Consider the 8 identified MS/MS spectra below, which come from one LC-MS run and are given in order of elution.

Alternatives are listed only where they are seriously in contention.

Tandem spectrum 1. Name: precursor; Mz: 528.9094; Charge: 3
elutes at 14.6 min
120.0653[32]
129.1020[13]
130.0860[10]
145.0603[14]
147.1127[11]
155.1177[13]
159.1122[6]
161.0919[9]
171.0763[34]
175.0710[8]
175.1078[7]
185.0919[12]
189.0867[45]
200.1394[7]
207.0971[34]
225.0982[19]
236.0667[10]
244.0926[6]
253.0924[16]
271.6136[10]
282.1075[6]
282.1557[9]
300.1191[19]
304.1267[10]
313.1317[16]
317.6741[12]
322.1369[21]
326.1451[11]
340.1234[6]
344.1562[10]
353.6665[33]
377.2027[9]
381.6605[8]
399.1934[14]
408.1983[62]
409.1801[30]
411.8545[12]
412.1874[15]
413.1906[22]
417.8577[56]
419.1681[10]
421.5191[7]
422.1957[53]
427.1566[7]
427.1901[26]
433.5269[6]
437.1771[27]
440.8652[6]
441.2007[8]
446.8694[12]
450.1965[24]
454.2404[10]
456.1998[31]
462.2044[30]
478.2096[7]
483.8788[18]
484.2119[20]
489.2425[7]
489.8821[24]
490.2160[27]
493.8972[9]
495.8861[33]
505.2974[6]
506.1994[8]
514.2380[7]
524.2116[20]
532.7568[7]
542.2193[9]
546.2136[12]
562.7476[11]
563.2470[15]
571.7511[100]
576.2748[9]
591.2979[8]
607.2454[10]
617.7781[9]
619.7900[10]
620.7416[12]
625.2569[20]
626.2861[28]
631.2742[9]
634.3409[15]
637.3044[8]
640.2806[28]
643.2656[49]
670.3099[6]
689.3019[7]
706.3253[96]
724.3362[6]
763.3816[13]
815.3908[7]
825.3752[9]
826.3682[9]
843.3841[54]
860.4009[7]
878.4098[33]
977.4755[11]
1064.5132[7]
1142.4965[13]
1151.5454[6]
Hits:
1) SGTTSSSVDEEKTEK (fairly high, 90%)
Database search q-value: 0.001; Species: Marchantia polymorpha; Order taken from the database: S1-G2, T13-E14
Assignments:
147.1127	y1 +K
377.2027	y3 +TE
505.2974	y4 +K
634.3409	y5 +E
317.6741	y5(2+)
763.3816	y6 +E
878.4098	y7 +D
977.4755	y8 +V
489.2425	y8(2+)
1064.5132	y9 +S
532.7568	y9(2+)
1151.5454	y10 +S
576.2748	y10(2+)
619.7900	y11(2+) +S
670.3099	y12(2+) +T
145.0603	b2 +SG
129.1020	y1-H2O
130.0860	y1-NH3
860.4009	y7-H2O

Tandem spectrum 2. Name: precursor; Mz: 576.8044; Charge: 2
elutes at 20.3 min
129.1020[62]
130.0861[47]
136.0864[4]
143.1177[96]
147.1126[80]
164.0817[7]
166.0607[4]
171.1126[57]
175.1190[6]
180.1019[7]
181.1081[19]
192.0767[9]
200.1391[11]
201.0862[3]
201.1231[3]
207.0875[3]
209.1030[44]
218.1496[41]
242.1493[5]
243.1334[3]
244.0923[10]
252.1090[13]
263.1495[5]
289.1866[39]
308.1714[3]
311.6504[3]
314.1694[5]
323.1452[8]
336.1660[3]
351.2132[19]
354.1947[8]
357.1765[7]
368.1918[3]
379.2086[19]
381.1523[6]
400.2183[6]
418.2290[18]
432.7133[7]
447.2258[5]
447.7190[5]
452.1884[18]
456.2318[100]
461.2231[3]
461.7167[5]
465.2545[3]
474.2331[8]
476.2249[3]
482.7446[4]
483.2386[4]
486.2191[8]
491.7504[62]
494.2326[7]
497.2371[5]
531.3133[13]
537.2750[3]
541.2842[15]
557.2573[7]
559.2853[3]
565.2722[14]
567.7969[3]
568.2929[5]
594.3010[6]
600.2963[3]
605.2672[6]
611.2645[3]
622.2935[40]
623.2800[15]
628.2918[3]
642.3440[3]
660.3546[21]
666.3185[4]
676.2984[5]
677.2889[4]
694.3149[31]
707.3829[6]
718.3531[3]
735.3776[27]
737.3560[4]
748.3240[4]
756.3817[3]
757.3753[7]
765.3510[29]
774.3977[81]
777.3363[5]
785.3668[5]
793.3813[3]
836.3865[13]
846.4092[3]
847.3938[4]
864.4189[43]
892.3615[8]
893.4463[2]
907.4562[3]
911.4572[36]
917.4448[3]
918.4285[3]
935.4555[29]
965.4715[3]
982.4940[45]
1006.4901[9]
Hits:
1) AVAHNEIEAAK (high, 99%)
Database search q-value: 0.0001; Species: Marchantia polymorpha; Order taken from the database: none
Assignments:
147.1126	y1 +K
218.1496	y2 +A
289.1866	y3 +A
418.2290	y4 +E
531.3133	y5 +I
660.3546	y6 +E
774.3977	y7 +N
911.4572	y8 +H
456.2318	y8(2+)
982.4940	y9 +A
491.7504	y9(2+)
541.2842	y10(2+) +V
171.1126	b2 +AV
242.1493	b3 +A
379.2086	b4 +H
622.2935	b6 +NE
311.6504	b6(2+)
735.3776	b7 +I
368.1918	b7(2+)
864.4189	b8 +E
432.7133	b8(2+)
935.4555	b9 +A
1006.4901	b10 +A
129.1020	y1-H2O
130.0861	y1-NH3
200.1391	y2-H2O
201.1231	y2-NH3
400.2183	y4-H2O
642.3440	y6-H2O
756.3817	y7-H2O
757.3753	y7-NH3
893.4463	y8-H2O
447.2258	y8-H2O(2+)
447.7190	y8-NH3(2+)
965.4715	y9-NH3
482.7446	y9-H2O(2+)
483.2386	y9-NH3(2+)
476.2249	b5-NH3
605.2672	b6-NH3
718.3531	b7-NH3
846.4092	b8-H2O
847.3938	b8-NH3
917.4448	b9-H2O
918.4285	b9-NH3
143.1177	a2
351.2132	a4
594.3010	a6
707.3829	a7
907.4562	a9
567.7969	prec-H2O(2+)
568.2929	prec-NH3(2+)
181.1081	int(AH-CO)
201.0862	int(EA)
209.1030	int(AH)
243.1334	int(EI)
244.0923	int(NE)
252.1090	int(HN)
308.1714	int(VAH)
314.1694	int(IEA)
323.1452	int(AHN)
357.1765	int(NEI)
381.1523	int(HNE)
452.1884	int(AHNE)
486.2191	int(NEIE)
494.2326	int(HNEI)

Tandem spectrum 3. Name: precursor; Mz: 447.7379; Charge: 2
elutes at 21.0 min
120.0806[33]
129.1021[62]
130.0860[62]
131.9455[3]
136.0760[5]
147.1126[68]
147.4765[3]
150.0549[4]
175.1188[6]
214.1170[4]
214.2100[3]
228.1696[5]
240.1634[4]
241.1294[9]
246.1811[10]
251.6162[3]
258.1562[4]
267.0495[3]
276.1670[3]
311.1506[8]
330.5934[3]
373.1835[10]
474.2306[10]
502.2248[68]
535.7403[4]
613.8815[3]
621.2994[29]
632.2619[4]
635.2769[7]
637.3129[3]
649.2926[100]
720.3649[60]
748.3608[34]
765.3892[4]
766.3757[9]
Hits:
1) TRDEFVK (high, 98%)
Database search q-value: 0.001; Order taken from the database: T1-R2
Assignments:
147.1126	y1 +K
246.1811	y2 +V
637.3129	y5 +DEF
258.1562	b2 +TR
373.1835	b3 +D
502.2248	b4 +E
251.6162	b4(2+)
649.2926	b5 +F
748.3608	b6 +V
129.1021	y1-H2O
130.0860	y1-NH3
228.1696	y2-H2O
241.1294	b2-NH3
632.2619	b5-NH3
474.2306	a4
621.2994	a5
720.3649	a6
120.0806	imm. F

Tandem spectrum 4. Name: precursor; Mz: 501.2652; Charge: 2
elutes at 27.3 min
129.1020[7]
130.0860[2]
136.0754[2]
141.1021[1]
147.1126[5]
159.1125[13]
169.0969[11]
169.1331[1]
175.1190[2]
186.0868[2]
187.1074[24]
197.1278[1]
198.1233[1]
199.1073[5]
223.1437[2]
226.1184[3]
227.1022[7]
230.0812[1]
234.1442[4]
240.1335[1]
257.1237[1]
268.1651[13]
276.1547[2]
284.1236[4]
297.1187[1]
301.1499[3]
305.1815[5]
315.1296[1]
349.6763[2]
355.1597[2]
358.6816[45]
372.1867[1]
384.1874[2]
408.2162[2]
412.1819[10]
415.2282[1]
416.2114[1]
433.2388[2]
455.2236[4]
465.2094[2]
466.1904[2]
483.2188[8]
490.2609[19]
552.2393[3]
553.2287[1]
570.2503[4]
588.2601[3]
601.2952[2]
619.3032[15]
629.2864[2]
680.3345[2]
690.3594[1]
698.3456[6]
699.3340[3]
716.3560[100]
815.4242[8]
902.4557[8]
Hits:
1) VSVPEGQASK (high, 99%)
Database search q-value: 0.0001; Species: Marchantia polymorpha; Order taken from the database: none
Assignments:
147.1126	y1 +K
234.1442	y2 +S
305.1815	y3 +A
433.2388	y4 +Q
490.2609	y5 +G
619.3032	y6 +E
716.3560	y7 +P
358.6816	y7(2+)
815.4242	y8 +V
408.2162	y8(2+)
902.4557	y9 +S
187.1074	b2 +VS
129.1020	y1-H2O
130.0860	y1-NH3
415.2282	y4-H2O
416.2114	y4-NH3
601.2952	y6-H2O
301.1499	y6-H2O(2+)
698.3456	y7-H2O
699.3340	y7-NH3
349.6763	y7-H2O(2+)
169.0969	b2-H2O
268.1651	b3-H2O
159.1125	a2
169.1331	int(VP-CO)
186.0868	int(GQ)
197.1278	int(VP)
199.1073	int(PE-CO)
227.1022	int(PE)
257.1237	int(GQA)
284.1236	int(PEG)
297.1187	int(EGQ-H2O)
315.1296	int(EGQ)
412.1819	int(PEGQ)
483.2188	int(PEGQA)
570.2503	int(PEGQAS)

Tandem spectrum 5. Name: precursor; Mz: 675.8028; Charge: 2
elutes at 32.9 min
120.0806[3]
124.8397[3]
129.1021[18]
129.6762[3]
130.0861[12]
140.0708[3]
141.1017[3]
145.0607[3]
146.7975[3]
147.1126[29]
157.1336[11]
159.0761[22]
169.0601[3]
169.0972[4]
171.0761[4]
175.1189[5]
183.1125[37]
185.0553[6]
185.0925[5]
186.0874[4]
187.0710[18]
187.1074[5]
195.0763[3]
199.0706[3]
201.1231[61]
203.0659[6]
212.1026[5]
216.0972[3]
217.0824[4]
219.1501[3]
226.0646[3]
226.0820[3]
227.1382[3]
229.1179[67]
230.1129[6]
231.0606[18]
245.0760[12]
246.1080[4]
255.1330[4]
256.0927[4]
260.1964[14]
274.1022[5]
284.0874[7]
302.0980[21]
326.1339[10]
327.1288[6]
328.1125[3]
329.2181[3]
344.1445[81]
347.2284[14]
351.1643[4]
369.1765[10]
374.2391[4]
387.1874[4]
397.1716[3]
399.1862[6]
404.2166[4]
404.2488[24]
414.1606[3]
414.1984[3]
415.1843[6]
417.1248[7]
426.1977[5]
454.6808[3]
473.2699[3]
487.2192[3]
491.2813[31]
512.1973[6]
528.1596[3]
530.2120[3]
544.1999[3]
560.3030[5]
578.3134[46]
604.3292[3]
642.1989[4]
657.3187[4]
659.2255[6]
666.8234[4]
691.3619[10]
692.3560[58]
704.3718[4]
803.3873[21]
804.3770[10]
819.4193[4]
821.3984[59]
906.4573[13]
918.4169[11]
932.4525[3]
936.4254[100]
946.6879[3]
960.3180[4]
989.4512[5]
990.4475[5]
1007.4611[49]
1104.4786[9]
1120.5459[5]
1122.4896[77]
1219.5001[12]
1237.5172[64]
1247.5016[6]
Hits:
1) LDDADENSSGSLK (high, 99%)
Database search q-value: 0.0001; Order taken from the database: none
Assignments:
147.1126	y1 +K
260.1964	y2 +L
347.2284	y3 +S
404.2488	y4 +G
491.2813	y5 +S
578.3134	y6 +S
692.3560	y7 +N
821.3984	y8 +E
936.4254	y9 +D
1007.4611	y10 +A
1122.4896	y11 +D
1237.5172	y12 +D
229.1179	b2 +LD
344.1445	b3 +D
415.1843	b4 +A
530.2120	b5 +D
129.1021	y1-H2O
130.0861	y1-NH3
329.2181	y3-H2O
473.2699	y5-H2O
560.3030	y6-H2O
803.3873	y8-H2O
804.3770	y8-NH3
918.4169	y9-H2O
989.4512	y10-H2O
1104.4786	y11-H2O
1219.5001	y12-H2O
326.1339	b3-H2O
397.1716	b4-H2O
512.1973	b5-H2O
201.1231	a2
387.1874	a4
145.0607	int(SG)
159.0761	int(DA-CO)
187.0710	int(DA)
203.0659	int(DD-CO)
217.0824	int(DE-CO)
231.0606	int(DD)
245.0760	int(DE)
302.0980	int(DDA)
417.1248	int(DDAD)
990.4475	y10-H2O+i

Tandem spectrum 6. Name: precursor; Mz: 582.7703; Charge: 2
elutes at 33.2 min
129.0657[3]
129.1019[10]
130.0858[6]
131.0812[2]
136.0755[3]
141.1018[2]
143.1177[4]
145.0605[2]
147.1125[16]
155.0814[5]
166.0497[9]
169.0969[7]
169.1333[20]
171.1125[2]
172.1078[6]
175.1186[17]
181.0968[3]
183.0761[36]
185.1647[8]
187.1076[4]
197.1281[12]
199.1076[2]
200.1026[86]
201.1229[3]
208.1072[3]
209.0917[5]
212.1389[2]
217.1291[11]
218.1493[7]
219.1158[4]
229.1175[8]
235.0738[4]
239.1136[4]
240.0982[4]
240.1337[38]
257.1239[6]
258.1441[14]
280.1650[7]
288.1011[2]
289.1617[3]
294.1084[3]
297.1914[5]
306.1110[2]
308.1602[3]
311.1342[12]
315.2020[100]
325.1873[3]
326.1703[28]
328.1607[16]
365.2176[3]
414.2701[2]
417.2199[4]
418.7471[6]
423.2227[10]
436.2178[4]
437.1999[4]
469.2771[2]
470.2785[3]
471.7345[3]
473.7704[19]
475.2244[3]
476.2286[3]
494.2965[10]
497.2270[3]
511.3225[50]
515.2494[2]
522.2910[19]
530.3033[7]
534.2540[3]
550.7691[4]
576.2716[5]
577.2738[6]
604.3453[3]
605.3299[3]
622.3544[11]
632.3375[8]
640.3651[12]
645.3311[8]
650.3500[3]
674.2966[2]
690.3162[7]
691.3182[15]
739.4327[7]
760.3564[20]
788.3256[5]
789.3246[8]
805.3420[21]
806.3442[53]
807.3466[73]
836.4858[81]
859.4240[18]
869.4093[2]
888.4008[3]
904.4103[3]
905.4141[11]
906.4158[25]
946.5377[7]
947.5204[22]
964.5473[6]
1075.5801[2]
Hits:
1) ASM[Oxidation]VDDLQNR (fairly high, 90%)
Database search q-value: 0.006; Order taken from the database: A1-M3
Assignments:
175.1186	y1 +R
289.1617	y2 +N
417.2199	y3 +Q
530.3033	y4 +L
645.3311	y5 +D
760.3564	y6 +D
859.4240	y7 +V
306.1110	b3 +ASM[Oxidation]
288.1011	b3-H2O
131.0812	a2
550.7691	prec-CH4SO(2+)

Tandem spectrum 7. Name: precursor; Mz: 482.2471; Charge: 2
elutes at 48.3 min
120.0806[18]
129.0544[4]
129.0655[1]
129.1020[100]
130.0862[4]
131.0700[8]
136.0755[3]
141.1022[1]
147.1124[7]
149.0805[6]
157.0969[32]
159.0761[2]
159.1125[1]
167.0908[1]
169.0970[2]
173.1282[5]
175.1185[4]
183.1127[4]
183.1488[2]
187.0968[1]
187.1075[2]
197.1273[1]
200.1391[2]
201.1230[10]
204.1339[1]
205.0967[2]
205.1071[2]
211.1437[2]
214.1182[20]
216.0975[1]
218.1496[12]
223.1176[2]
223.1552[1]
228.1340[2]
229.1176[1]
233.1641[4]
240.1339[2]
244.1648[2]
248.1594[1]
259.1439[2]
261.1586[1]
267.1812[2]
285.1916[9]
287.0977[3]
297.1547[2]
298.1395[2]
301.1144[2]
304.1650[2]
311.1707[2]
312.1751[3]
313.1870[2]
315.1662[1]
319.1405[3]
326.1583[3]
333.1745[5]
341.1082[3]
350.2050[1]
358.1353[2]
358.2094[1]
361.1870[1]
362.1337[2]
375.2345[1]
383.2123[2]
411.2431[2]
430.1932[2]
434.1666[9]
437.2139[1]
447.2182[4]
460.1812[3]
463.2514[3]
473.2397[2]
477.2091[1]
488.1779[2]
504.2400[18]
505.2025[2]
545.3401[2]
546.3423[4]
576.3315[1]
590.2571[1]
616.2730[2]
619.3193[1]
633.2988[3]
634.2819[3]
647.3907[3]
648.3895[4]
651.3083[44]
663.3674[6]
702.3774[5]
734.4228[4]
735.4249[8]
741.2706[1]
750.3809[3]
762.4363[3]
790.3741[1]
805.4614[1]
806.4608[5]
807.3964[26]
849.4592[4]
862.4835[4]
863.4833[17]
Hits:
1) GVGVFGNDAK (high, 99%)
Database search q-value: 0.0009; Order taken from the database: G1-V2
Assignments:
147.1124	y1 +K
218.1496	y2 +A
333.1745	y3 +D
447.2182	y4 +N
504.2400	y5 +G
651.3083	y6 +F
326.1583	y6(2+)
750.3809	y7 +V
807.3964	y8 +G
157.0969	b2 +GV
214.1182	b3 +G
313.1870	b4 +V
130.0862	y1-NH3
200.1391	y2-H2O
201.1230	y2-NH3
315.1662	y3-H2O
430.1932	y4-NH3
633.2988	y6-H2O
634.2819	y6-NH3
790.3741	y8-NH3
129.1020	a2
285.1916	a4
473.2397	prec-H2O(2+)
205.0967	int(FG)
287.0977	int(GND)
301.1144	int(NDA)
304.1650	int(GVF)
319.1405	int(FGN)
358.1353	int(GNDA)
361.1870	int(GVFG)
434.1666	int(FGND)
120.0806	imm. F

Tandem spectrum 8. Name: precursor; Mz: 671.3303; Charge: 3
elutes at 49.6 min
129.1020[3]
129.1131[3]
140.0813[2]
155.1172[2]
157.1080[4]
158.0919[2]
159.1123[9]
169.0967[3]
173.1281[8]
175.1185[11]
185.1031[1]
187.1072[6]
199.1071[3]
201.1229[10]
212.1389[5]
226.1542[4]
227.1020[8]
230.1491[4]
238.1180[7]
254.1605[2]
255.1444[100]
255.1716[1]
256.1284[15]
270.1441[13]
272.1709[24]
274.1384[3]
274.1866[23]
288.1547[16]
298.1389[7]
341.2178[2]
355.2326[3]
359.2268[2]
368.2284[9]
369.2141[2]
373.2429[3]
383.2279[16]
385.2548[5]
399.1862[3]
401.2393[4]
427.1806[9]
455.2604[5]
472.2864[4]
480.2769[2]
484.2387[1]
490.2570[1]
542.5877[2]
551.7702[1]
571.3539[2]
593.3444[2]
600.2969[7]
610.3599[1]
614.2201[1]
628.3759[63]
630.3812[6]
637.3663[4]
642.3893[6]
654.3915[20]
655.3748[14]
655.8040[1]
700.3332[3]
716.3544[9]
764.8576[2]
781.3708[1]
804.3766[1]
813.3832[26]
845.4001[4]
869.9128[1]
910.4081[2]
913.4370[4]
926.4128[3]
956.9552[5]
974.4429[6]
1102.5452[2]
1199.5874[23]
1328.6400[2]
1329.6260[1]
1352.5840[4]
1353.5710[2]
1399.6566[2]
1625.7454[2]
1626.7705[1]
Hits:
1) VSSLPEAEPKEEPETDVR (high, 99%)
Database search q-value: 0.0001; Species: Marchantia polymorpha; Order taken from the database: P13-E14, T15-D16
Assignments:
175.1185	y1 +R
274.1866	y2 +V
490.2570	y4 +TD
716.3544	y6 +PE
845.4001	y7 +E
974.4429	y8 +E
1102.5452	y9 +K
551.7702	y9(2+)
1199.5874	y10 +P
600.2969	y10(2+)
1328.6400	y11 +E
1399.6566	y12 +A
700.3332	y12(2+)
764.8576	y13(2+) +E
1625.7454	y14 +P
913.4370	y16(2+) +SL
956.9552	y17(2+) +S
187.1072	b2 +VS
274.1384	b3 +S
813.3832	b8
869.9128	b16(2+)
157.1080	y1-H2O
158.0919	y1-NH3
655.8040	y11-H2O(2+)
804.3766	y14-H2O(2+)
169.0967	b2-H2O
256.1284	b3-H2O
369.2141	b4-H2O
159.1123	a2
270.1441	int(SSL-H2O)
288.1547	int(SSL)
298.1389	int(PEA)
427.1806	int(PEAE)
484.2387	int(EPKE)
129.1131	imm. R

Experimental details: Sample organism: Marchantia polymorpha. Enzyme used for proteolysis: trypsin. Fragmentation was carried out by HCD, with Orbitrap Exploris 480 as the instrument.